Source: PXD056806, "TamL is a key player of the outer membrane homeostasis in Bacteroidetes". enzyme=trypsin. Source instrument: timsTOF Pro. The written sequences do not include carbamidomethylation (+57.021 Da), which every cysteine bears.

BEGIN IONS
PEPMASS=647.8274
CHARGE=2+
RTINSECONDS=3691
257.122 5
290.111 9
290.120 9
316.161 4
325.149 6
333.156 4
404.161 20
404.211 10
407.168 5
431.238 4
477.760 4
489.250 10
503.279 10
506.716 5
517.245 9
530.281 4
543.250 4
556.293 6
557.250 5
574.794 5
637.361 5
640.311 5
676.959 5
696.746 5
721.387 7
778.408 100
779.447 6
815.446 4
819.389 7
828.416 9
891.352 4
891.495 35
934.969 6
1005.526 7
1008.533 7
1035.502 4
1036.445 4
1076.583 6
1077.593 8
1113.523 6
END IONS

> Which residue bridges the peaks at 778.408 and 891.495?
Measured gap 113.087 versus residue mass 113.084: a match to leucine or isoleucine (L/I).

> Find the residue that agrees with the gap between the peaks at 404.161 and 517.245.
Here the gap is 113.084, a match for leucine or isoleucine (L/I) with its residue mass of 113.084.

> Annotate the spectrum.
mz,ion
404.211,y4
503.279,y5 +V
721.387,y7 +AF
778.408,y8 +G
891.495,y9 +I
1005.526,y10 +N
1076.583,y11 +A
290.120,b3 +SMA
404.161,b4 +N
517.245,b5 +I
530.281,y11-NH3++
489.250,a5

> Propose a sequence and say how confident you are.
SMANIGAFVAADK (prob. 0.99)